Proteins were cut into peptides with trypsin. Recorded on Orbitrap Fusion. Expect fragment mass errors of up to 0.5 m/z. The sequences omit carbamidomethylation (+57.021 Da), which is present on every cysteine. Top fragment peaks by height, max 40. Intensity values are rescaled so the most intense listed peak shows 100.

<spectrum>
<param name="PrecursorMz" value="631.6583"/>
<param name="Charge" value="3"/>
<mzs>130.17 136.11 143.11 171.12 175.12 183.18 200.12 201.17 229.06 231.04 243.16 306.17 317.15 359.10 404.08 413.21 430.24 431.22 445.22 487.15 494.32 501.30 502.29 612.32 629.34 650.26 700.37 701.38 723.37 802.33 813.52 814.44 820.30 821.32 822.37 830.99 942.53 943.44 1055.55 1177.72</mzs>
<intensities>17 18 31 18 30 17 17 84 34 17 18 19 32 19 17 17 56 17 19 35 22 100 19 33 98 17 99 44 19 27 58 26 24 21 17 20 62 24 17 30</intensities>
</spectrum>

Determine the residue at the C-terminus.
Arginine (R).

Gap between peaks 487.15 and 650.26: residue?
Gap 163.11: tyrosine (Y), residue mass 163.06.

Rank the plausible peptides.
1. DLEEYSTLELAQALAAR (almost certain)

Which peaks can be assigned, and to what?
y5 501.30 | y7 700.37 | y6 629.34 | a2 201.17 | y9 942.53 | y8 813.52 | y4 430.24 | y7 isotope 701.38 | b4 487.15 | b2 229.06 | y6-17 612.32 | y3 317.15 | y1 175.12 | y8 isotope 814.44 | y9 isotope 943.44 | b7-18 820.30 | b13-18^2 723.37 | y5 isotope 502.29 | immonium Y 136.11 | y4 isotope 431.22 | y10 1055.55 | b5 650.26 | y4-17 413.21